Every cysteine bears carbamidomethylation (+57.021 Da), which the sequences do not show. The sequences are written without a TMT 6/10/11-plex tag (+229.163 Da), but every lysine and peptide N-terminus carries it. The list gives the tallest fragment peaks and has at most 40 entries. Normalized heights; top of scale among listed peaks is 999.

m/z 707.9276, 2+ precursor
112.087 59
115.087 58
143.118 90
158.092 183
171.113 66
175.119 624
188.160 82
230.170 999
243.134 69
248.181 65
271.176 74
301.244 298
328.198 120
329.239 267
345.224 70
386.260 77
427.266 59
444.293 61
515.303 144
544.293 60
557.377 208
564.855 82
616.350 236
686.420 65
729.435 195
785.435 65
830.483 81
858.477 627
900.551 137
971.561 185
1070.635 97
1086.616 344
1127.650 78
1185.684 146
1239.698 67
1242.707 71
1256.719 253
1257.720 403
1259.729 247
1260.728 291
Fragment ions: immonium R-NH3 (112.087) | int. GL-CO (143.118) | y1-NH3 (158.092) | int. GL (171.113) | y1 (175.119) | whole tag (230.170) | int. IE (243.134) | y2-NH3 (271.176) | a1 (301.244) | y3-NH3 (328.198) | b1 (329.239) | y3 (345.224) | b2 (386.260) | y4-NH3 (427.266) | y4 (444.293) | b3 (515.303) | y5 (557.377) | b4 (616.350) | y6 (686.420) | b5 (729.435) | a6 (830.483) | b6 (858.477) | y8 (900.551) | b7 (971.561) | b8 (1070.635) | y10 (1086.616) | b9 (1127.650)
Top candidate: VGETIEIVGLR (confidence 0.99)
PTMs: only the fixed ones
Formula: C60[13C]4H112N15[15N]O19
Monoisotopic mass: 1413.8394 Da
Precursor mass error: +0.9 ppm
Intensity explained: 74%
Bonds covered: 10 of 10
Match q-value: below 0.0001
From protein: Elongation factor Tu (tuf, P33171)
Precursor neutral mass: 1413.841 Da
Stretches of unproven order: none

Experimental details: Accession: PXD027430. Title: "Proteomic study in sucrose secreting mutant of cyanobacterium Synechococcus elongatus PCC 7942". The sample material stems from Synechococcus elongatus PCC 7942 = FACHB-805. Cleaved with trypsin. The mass spectrometer used for acquisition was Q Exactive HF.